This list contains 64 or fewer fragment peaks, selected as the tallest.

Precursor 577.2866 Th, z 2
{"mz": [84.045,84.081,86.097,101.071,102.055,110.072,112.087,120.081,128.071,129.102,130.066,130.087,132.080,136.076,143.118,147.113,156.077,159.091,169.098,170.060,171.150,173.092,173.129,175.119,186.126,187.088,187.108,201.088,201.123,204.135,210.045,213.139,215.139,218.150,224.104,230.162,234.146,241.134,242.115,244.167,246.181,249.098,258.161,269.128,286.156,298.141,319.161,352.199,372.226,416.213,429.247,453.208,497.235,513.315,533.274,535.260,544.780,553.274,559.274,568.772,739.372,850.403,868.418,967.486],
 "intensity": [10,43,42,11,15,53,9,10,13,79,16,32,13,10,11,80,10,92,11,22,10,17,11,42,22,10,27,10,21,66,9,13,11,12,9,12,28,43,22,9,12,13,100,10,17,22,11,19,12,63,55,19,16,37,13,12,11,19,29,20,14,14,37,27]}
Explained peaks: imm. E-H2O = 84.045; imm. K-NH3 = 84.081; imm. E = 102.055; imm. H = 110.072; y1-H2O = 129.102; y1-NH3 = 130.087; y1 = 147.113; imm. W = 159.091; y2-NH3 = 187.108; y2 = 204.135; a2 = 258.161; b2 = 286.156; y3 = 319.161; y4 = 416.213; int. EK[Carboxymethyl]H = 453.208; y5-H2O = 535.260; y5 = 553.274; parent-NH3++ = 568.772; y6 = 739.372; y7-H2O = 850.403; y7 = 868.418; y8 = 967.486
Peptide matches:
* WVEK[Carboxymethyl]HPDGK - 75%
* something unlisted - 25%
Observed mass: 1152.559 Da

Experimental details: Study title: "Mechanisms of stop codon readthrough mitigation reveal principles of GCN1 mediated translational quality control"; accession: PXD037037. Organisms in this study: Caenorhabditis elegans and Homo sapiens. Digested with trypsin. Instrument: Q Exactive HF; fragmentation: HCD.